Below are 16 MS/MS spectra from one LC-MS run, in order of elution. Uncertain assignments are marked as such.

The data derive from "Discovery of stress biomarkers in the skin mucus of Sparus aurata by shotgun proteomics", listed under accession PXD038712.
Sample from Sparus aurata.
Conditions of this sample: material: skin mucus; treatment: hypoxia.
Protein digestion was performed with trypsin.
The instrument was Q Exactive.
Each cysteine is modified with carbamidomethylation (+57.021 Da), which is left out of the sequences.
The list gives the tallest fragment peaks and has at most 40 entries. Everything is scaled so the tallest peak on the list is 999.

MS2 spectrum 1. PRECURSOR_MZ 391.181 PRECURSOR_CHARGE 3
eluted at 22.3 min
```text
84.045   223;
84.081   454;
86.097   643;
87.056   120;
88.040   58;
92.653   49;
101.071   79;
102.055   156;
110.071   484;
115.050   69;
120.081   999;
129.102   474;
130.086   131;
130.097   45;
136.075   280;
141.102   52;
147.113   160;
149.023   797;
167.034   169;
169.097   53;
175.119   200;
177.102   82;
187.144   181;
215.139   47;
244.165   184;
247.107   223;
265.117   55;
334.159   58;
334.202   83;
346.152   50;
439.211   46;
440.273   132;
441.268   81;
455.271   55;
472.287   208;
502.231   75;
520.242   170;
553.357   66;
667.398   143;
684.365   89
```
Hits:
* HMGLHDYGNK - 0.90
Theoretical neutral mass: 1170.5240 Da; Residues the ladder does not order: H1-L4, H5-D6, Y7-N9
Fragment assignments:
147.113: y1 +K
439.211: b4
346.152: b6(2+) +HD
129.102: y1-18
130.086: y1-17
84.081: imm(K-17)
86.097: imm(L/I)
87.056: imm(N)
88.040: imm(D)
110.071: imm(H)
136.075: imm(Y)

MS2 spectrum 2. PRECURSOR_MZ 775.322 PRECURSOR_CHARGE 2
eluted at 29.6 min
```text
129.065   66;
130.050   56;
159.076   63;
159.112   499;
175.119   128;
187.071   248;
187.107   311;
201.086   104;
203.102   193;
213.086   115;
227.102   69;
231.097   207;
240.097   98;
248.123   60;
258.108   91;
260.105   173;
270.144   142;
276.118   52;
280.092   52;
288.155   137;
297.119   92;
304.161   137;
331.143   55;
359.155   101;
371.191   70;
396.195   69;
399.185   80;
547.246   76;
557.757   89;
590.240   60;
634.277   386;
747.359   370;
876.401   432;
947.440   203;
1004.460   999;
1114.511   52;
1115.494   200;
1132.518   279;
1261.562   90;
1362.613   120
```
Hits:
* MQAQMQNQGAGEGEA - 0.90
Theoretical neutral mass: 1548.6297 Da; Residues the ladder does not order: M1-Q2, Q4-M5, Q6-E12, G13-A15
Fragment assignments:
276.118: y3 +GEA
260.105: b2 +MQ
331.143: b3 +A
590.240: b5 +QM
201.086: y2-18
258.108: y3-18
Probable second peptide in the scan: SVTEQGAELSNEER (2+), giving y1 175.119, b2 187.107, b3 288.155, y2 304.161, y4 547.246, y5 634.277, y6 747.359, y7 876.401, y8 947.440, y9 1004.460, y10 1132.518, y11 1261.562, y12 1362.613

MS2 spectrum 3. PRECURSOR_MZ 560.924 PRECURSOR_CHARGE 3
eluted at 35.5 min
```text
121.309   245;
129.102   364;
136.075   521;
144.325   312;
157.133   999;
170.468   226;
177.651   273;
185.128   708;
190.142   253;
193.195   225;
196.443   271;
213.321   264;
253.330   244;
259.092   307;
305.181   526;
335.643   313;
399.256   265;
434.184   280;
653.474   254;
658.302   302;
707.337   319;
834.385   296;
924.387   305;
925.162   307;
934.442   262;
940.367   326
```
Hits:
* GKDVEEVGCCLETGK - 0.90
Theoretical neutral mass: 1679.7495 Da; Residues the ladder does not order: G1-E6, C10-E12, T13-K15
Fragment assignments:
305.181: y3 +TGK
707.337: y6 +CLE
434.184: y7(2+) +C
924.387: y8 +G
658.302: b6
129.102: y1-18

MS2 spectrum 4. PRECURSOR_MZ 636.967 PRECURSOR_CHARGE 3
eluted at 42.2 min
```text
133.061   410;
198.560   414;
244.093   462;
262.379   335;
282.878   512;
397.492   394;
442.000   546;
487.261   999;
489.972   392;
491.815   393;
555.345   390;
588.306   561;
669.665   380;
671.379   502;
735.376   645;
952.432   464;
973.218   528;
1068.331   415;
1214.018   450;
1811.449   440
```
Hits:
* DQASGKGEAIGCFTPQSR - 0.90
Theoretical neutral mass: 1907.8796 Da; Residues the ladder does not order: D1-Q2, A3-I10, G11-C12, P15-R18
Fragment assignments:
487.261: y4
588.306: y5 +T
735.376: y6 +F
952.432: y8 +GC
244.093: b2 +DQ

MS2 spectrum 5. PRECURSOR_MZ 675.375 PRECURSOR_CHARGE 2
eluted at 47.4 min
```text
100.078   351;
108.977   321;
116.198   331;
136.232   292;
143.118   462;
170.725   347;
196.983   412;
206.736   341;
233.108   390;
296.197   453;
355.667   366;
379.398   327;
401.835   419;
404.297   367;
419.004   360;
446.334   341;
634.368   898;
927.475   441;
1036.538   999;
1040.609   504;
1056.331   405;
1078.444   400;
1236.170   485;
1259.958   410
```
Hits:
* ITVSSEVPFSKR - 0.60
Fragment assignments:
634.368: y5
1036.538: y9
296.197: b3-18

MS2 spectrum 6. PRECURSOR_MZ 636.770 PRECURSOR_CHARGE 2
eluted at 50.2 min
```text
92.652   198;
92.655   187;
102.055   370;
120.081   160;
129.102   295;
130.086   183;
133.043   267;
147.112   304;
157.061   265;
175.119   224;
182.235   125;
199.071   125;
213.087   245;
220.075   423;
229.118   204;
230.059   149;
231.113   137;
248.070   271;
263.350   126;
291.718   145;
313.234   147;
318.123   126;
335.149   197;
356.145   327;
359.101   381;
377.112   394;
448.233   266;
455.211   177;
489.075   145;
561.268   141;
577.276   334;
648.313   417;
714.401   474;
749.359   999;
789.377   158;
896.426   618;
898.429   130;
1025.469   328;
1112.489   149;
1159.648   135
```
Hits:
* CSEFTAEICR - 0.99
Theoretical neutral mass: 1271.5275 Da; Residues the ladder does not order: C1-S2
Fragment assignments:
175.119: y1 +R
335.149: y2 +C
448.233: y3 +I
577.276: y4 +E
648.313: y5 +A
749.359: y6 +T
896.426: y7 +F
1025.469: y8 +E
248.070: b2 +CS
377.112: b3 +E
318.123: y2-17
230.059: b2-18
359.101: b3-18
133.043: a1
220.075: a2
102.055: imm(E)
120.081: imm(F)

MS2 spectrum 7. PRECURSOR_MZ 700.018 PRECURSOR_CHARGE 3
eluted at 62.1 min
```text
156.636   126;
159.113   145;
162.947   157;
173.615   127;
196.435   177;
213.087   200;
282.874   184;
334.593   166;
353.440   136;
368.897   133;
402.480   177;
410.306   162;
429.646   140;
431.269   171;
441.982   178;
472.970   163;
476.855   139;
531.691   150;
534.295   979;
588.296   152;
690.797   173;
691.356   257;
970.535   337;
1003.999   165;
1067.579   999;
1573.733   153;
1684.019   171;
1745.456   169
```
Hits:
* AATGDSLSVNDPPDVLDRQK - 0.60
Fragment assignments:
431.269: y3 +RQK
970.535: y8
1067.579: y9 +P
534.295: y9(2+)

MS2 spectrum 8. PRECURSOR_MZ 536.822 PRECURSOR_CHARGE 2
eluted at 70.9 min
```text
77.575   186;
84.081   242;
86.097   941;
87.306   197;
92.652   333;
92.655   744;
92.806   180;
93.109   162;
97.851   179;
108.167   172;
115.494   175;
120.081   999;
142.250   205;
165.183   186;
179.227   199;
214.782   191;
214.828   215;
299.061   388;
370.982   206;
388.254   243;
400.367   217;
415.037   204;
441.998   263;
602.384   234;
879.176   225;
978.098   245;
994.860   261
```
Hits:
* TAAAGVLTGLAK - 0.60
Fragment assignments:
388.254: y4
602.384: y6 +LT
84.081: imm(K-17)
86.097: imm(L/I)

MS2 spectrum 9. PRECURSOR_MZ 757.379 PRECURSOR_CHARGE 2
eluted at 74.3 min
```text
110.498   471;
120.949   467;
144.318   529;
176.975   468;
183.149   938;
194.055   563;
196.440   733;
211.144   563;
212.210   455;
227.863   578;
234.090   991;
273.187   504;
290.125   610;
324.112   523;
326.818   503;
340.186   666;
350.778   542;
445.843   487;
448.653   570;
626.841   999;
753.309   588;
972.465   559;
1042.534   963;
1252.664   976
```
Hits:
* CTPIEGMLSHQLK - 0.60
Fragment assignments:
1042.534: y9
1252.664: y11 +PI
626.841: y11(2+)
234.090: a2
340.186: PIE internal

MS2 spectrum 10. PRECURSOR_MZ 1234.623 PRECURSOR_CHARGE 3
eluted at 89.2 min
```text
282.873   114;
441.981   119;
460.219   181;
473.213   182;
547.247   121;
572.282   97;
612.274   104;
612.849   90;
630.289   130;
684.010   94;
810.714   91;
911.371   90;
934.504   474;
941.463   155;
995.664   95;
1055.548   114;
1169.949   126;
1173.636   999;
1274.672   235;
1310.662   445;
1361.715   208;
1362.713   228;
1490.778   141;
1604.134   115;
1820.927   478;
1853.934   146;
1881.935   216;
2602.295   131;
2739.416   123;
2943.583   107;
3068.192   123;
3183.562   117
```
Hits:
* ELQQSIAREPSAPNFNVPAYQSTPAAPAAGPTPAPR - 0.60
Fragment assignments:
934.504: y10
1173.636: y13 +PAA
1274.672: y14 +T
1361.715: y15 +S
1820.927: y19
1055.548: b9
1310.662: b12 +PSA
1881.935: b17
941.463: b17(2+)
1853.934: a17
460.219: PAYQ internal
473.213: PNFN internal
547.247: PAYQS internal
572.282: PNFNV internal
1362.713: y15+i

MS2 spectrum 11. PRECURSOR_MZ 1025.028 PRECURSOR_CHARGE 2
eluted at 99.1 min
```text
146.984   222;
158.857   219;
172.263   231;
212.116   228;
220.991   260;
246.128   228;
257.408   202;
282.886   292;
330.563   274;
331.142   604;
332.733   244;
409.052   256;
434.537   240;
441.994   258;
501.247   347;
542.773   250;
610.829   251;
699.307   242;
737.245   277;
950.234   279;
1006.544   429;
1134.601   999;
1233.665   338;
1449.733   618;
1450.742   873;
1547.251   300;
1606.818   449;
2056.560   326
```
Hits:
* VACLGVSEVGAGSDVSSIITK - 0.90
Theoretical neutral mass: 2048.0460 Da; Residues the ladder does not order: V1-C3, L4-G5, S7-E8, G10-A11, G12-K21
Fragment assignments:
1006.544: y10
1134.601: y12 +GA
1233.665: y13 +V
1449.733: y15 +SE
331.142: b3 +VAC
501.247: b5 +LG
1450.742: y15+i

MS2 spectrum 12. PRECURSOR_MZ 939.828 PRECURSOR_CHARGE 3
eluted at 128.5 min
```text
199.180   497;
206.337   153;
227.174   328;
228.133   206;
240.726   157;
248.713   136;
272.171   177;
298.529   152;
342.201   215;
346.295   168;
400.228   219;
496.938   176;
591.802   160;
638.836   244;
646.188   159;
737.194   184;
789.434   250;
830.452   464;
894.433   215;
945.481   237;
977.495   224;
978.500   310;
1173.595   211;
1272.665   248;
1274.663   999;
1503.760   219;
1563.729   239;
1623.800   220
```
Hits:
* LLDFGNLSNLQVTQPTVGMNFKQPR - 0.90
Theoretical neutral mass: 2816.4643 Da; Residues the ladder does not order: F4-V12, T13-Q14, P15-V17, G18-M19, N20-K22, P24-R25
Fragment assignments:
272.171: y2 +PR
400.228: y3 +Q
789.434: y6 +NFK
977.495: y8 +GM
1274.663: y11 +PTV
1503.760: y13 +TQ
227.174: b2 +LL
342.201: b3 +D
199.180: a2
228.133: NL internal

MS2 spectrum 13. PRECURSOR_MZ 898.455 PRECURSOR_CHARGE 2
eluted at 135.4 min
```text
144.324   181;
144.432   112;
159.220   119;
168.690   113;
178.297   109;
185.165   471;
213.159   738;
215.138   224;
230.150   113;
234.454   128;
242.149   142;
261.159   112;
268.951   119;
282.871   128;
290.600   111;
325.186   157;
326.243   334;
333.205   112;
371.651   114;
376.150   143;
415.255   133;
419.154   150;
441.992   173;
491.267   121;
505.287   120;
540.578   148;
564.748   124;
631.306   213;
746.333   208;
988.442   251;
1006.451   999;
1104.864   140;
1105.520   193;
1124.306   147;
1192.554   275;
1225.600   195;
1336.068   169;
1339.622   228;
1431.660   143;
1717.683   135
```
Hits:
* LVIMFSVPYDYGTYK - 0.99
Theoretical neutral mass: 1794.8902 Da; Residues the ladder does not order: L1-V2, P8-Y9, Y11-K15
Fragment assignments:
631.306: y5
746.333: y6 +D
1006.451: y8 +PY
1105.520: y9 +V
1192.554: y10 +S
1339.622: y11 +F
213.159: b2 +LV
326.243: b3 +I
988.442: y8-18
185.165: a2
376.150: PYD internal
491.267: VIMF internal

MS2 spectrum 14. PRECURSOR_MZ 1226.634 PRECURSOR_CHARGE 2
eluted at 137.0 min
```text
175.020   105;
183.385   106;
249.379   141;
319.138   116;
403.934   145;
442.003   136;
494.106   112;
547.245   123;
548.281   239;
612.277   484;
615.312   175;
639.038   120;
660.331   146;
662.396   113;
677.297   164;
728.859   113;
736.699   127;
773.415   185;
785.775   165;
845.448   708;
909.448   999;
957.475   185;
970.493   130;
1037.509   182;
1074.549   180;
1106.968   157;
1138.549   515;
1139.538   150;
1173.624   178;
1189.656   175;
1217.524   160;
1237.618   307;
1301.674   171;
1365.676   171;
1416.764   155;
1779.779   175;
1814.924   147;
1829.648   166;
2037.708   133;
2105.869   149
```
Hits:
* LLDFGNLSNLQVTQPTVGM[Oxidation]NFK - 0.90
Theoretical neutral mass: 2451.2468 Da; Residues the ladder does not order: L1-N6, S8-L10, P15-V17, G18-K22
Fragment assignments:
612.277: y5
909.448: y8 +PTV
1037.509: y9 +Q
1138.549: y10 +T
1237.618: y11 +V
1365.676: y12 +Q
660.331: b6
773.415: b7 +L
548.281: y5-64
845.448: y8-64
1074.549: y10-64
1173.624: y11-64
1301.674: y12-64
319.138: FGN internal

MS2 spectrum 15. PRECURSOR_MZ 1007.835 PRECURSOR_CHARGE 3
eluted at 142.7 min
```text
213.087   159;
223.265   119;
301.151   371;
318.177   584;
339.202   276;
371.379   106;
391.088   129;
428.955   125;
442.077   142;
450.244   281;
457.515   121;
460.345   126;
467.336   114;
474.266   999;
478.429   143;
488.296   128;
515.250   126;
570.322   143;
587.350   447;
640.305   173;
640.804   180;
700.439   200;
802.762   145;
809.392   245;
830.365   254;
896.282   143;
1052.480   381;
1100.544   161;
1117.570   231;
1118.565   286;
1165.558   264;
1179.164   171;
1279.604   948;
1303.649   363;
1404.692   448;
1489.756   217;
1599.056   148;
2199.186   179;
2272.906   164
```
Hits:
* AAIGHPFDENLNPLQTWCEQLLGVNGK - 0.99
Theoretical neutral mass: 3020.4814 Da; Residues the ladder does not order: A1-H5, P6-D8, E9-N10, P13-L14, C18-Q20, G23-V24, N25-K27
Fragment assignments:
318.177: y3 +NGK
474.266: y5 +GV
587.350: y6 +L
700.439: y7 +L
1117.570: y10 +CEQ
1303.649: y11 +W
1404.692: y12 +T
450.244: b5
809.392: b8 +PFD
1052.480: b10 +EN
1165.558: b11 +L
1279.604: b12 +N
640.305: b12(2+)
1489.756: b14 +PL
301.151: y3-17
570.322: y6-17
1100.544: y10-17
339.202: PLQ internal
640.804: b12(2+)+i
1118.565: y10+i

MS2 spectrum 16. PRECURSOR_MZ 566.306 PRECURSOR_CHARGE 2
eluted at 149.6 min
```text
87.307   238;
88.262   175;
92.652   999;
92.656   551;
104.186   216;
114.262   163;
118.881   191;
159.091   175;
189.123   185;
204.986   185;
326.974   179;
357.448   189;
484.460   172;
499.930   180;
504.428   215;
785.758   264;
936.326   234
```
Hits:
* DTSILQWVVA - 0.60
Fragment assignments:
189.123: y2 +VA
159.091: imm(W)